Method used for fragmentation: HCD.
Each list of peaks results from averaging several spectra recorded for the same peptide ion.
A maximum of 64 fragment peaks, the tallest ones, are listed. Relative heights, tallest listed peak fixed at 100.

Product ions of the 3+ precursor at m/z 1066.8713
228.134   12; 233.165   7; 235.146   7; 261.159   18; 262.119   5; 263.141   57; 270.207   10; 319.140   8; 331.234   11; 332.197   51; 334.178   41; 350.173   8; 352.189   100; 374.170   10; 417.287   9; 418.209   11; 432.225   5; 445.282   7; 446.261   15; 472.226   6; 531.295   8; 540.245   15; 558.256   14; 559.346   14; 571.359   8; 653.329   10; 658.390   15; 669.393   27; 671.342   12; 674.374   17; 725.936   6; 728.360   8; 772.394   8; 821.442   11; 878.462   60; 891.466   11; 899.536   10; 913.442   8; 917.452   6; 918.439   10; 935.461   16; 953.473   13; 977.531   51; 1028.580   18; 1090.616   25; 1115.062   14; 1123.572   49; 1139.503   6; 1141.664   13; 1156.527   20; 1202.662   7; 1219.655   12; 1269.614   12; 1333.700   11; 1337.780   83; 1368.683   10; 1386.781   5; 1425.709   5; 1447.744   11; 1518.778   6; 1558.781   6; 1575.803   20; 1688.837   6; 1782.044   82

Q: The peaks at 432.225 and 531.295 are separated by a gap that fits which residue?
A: Observed difference: 99.070. Matching residue: valine (V). Residue mass: 99.068.

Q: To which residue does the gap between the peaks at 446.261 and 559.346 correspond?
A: Between the peaks lies a gap of 113.085, matching leucine or isoleucine (L/I), for which the residue mass is 113.084.

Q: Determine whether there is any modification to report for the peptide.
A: No modification to report.

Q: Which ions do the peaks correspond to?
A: [(228.13, "b2"), (319.14, "internal NFG"), (331.23, "y3"), (374.17, "internal PFE"), (418.21, "internal NFGV"), (432.23, "b4"), (446.26, "y4"), (531.30, "b5"), (558.26, "internal PPFES"), (559.35, "y5"), (671.34, "internal PPFESI"), (674.37, "y6"), (772.39, "b8-H2O"), (821.44, "y7"), (878.46, "y8"), (935.46, "b9-H2O"), (953.47, "b9"), (977.53, "y9"), (1090.62, "y10"), (1115.06, "y21-NH3²⁺"), (1123.57, "y21²⁺"), (1219.66, "y11"), (1333.70, "y12"), (1447.74, "y13"), (1518.78, "y14"), (1558.78, "y15-NH3"), (1575.80, "y15")]

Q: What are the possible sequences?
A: INFGVSATYPPFESIGANNEIVGFDIDLAK
Assignment confidence: 99%
Other contenders: nothing close

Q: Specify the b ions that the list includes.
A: b2, b4, b5 and b9.